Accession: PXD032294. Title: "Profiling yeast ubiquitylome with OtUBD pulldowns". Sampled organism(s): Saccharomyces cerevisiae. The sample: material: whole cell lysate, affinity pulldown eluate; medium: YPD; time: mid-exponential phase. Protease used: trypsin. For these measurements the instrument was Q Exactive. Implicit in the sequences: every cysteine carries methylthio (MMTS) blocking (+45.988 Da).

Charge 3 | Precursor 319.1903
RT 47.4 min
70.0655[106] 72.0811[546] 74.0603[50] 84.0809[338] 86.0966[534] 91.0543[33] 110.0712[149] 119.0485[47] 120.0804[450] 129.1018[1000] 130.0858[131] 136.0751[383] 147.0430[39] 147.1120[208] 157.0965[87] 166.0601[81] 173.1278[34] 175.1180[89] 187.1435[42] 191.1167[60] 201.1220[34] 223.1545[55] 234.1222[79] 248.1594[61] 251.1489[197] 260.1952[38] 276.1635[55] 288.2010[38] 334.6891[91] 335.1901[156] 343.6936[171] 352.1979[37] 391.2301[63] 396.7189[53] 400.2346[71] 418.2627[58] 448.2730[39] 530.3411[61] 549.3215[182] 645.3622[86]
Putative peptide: GVLHTLSTK
How sure: near certain, 99%
PTMs: none | Monoisotopic mass: 954.5498 Da | Mass error: -0.8 ppm | Share of listed intensity explained: 70% | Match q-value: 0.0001 | Source protein: Nucleoporin NUP157 (NUP157, P40064) | Order taken from the database: G1-V2
Fragment ions:
70.0655[106] [unassigned] 72.0811[546] [V immonium] 74.0603[50] [y1(2+)] 84.0809[338] [K-NH3 immonium] 86.0966[534] [L/I immonium] 91.0543[33] [unassigned] 110.0712[149] [H immonium] 119.0485[47] [unassigned] 120.0804[450] [unassigned] 129.1018[1000] [a2] 130.0858[131] [y1-NH3] 136.0751[383] [unassigned] 147.0430[39] [unassigned] 147.1120[208] [y1] 157.0965[87] [b2] 166.0601[81] [unassigned] 173.1278[34] [int. LS-CO] 175.1180[89] [unassigned] 187.1435[42] [unassigned] 191.1167[60] [unassigned] 201.1220[34] [int. LS] 223.1545[55] [int. LH-CO] 234.1222[79] [unassigned] 248.1594[61] [y2] 251.1489[197] [int. LH] 260.1952[38] [unassigned] 276.1635[55] [unassigned] 288.2010[38] [unassigned] 334.6891[91] [y6-H2O(2+)] 335.1901[156] [y3] 343.6936[171] [y6(2+)] 352.1979[37] [int. LHT] 391.2301[63] [y7-H2O(2+)] 396.7189[53] [unassigned] 400.2346[71] [y7(2+)] 418.2627[58] [unassigned] 448.2730[39] [y4] 530.3411[61] [unassigned] 549.3215[182] [y5] 645.3622[86] [unassigned]